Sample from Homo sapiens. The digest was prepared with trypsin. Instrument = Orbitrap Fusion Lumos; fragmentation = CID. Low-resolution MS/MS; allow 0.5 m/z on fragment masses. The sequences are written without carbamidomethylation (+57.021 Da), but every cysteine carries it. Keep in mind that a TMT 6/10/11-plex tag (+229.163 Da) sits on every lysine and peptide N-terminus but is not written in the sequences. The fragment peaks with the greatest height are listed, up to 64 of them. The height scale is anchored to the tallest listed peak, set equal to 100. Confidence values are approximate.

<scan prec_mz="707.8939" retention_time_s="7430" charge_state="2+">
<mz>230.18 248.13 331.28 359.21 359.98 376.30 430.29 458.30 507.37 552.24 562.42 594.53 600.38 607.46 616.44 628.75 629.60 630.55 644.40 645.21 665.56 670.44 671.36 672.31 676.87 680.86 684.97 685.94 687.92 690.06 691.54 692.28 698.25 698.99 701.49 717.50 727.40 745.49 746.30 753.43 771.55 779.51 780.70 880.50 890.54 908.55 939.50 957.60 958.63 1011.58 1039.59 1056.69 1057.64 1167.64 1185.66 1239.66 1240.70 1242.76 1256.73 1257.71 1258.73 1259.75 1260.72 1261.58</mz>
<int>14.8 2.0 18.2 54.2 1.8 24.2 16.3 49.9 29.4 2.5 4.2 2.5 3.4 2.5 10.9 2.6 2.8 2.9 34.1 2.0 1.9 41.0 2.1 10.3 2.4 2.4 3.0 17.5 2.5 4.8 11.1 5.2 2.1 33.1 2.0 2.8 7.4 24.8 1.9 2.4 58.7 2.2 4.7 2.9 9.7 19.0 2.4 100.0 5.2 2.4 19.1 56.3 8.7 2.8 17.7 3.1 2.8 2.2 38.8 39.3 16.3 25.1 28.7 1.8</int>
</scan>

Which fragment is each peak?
[(376.30, "y1 +K"), (507.37, "y2 +M"), (670.44, "y3 +Y"), (771.55, "y4 +T"), (957.60, "y5 +W"), (1056.69, "y6 +V"), (359.21, "b1 +E"), (458.30, "b2 +V"), (644.40, "b3 +W"), (745.49, "b4 +T"), (908.55, "b5 +Y"), (1039.59, "b6 +M"), (753.43, "y4-18"), (939.50, "y5-18"), (727.40, "b4-18"), (890.54, "b5-18"), (331.28, "a1"), (430.29, "a2"), (616.44, "a3"), (717.50, "a4"), (880.50, "a5"), (1011.58, "a6"), (698.99, "parent-18^2"), (645.21, "b3 13C"), (671.36, "y3 13C"), (746.30, "b4 13C"), (958.63, "y5 13C"), (1057.64, "y6 13C")]

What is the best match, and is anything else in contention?
EVWTYMK (0.99)

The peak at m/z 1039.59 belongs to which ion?
m/z: 1039.59 | Ion: b6 | Description: the first 6 residues (EVWTYM), charge 1+